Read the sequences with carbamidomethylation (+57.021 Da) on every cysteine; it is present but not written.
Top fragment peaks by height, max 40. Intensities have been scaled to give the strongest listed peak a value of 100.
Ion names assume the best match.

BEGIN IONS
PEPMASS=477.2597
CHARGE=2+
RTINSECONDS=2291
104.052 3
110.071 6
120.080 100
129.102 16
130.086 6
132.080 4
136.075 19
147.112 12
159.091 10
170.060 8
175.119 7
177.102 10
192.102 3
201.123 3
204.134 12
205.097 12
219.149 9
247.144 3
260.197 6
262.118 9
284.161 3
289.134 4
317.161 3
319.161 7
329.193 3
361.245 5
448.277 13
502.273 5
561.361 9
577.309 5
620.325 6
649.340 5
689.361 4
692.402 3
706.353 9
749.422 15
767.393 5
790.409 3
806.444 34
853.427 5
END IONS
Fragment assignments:
m/z 104.052: M immonium
m/z 120.080: F immonium
m/z 129.102: y1-18
m/z 130.086: y1-17
m/z 147.112: y1
m/z 177.102: a2
m/z 201.123: int. IS
m/z 205.097: b2
m/z 260.197: y2
m/z 262.118: b3
m/z 361.245: y3
m/z 448.277: y4
m/z 561.361: y5
m/z 692.402: y6
m/z 749.422: y7
m/z 806.444: y8
Candidate peptides:
#1 FGGMISTLK - 0.99
PTMs: none
Chemical formula: C43H72N10O12S
Monoisotopic mass: 952.5052 Da
Matched intensity: 64%
Bond coverage: 8 of 8

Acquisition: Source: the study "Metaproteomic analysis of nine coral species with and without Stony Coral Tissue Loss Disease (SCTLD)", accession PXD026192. Sample details: organism: Meandrina meandrites; material: coral nubbin (tissue with skeleton). Proteolytic enzyme: trypsin. Spectra were acquired on Orbitrap Fusion Lumos.